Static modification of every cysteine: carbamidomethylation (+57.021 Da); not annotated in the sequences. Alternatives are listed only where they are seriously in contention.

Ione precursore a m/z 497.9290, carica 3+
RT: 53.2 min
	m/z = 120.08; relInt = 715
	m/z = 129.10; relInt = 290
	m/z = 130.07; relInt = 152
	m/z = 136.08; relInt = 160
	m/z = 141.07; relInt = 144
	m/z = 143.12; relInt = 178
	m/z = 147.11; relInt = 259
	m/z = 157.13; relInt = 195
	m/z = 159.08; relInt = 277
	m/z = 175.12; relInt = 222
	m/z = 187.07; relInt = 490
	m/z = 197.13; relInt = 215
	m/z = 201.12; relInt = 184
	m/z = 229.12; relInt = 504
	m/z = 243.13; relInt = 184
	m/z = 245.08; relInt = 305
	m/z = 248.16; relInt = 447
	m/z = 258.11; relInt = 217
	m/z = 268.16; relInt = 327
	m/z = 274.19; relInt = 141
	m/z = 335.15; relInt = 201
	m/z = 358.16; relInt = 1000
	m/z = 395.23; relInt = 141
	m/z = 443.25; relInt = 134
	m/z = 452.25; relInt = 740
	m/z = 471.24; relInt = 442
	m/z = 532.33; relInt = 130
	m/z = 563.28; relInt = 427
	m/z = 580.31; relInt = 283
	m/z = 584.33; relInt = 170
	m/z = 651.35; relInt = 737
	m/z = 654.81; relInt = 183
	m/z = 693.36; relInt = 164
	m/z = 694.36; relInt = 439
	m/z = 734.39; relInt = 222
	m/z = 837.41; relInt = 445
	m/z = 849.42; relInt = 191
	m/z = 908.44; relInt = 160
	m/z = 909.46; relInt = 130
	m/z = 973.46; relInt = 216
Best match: LDELLAGEAQGFTK
Probability: 0.99
Elemental formula: C66H106N16O23
Mass error: +2.3 ppm
Bond coverage: 11 of 13
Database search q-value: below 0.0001
Source protein: Small ribosomal subunit protein uS2 (rpsB, Q57CX7)
Protein's organism: Brucella abortus
Neutral mass: 1490.765 Da
Residues the ladder does not order: L1-D2, G7-E8
Annotation: {"120.08": "F immonium", "147.11": "y_1", "159.08": "GE-28 internal", "187.07": "GE internal", "201.12": "a_2", "229.12": "b_2", "243.13": "EL internal", "245.08": "DE internal", "248.16": "y_2", "258.11": "AGE internal", "358.16": "b_3", "395.23": "y_3", "443.25": "a_4", "452.25": "y_4", "471.24": "b_4", "563.28": "y_5-17", "580.31": "y_5", "584.33": "b_5", "651.35": "y_6", "837.41": "y_8", "908.44": "y_9"}

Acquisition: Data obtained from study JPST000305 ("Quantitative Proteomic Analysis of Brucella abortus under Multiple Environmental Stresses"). The sample under study is from Brucella abortus. Sample details: strain: 104-M; material: cells. Proteolysis: trypsin. MS used: Q Exactive.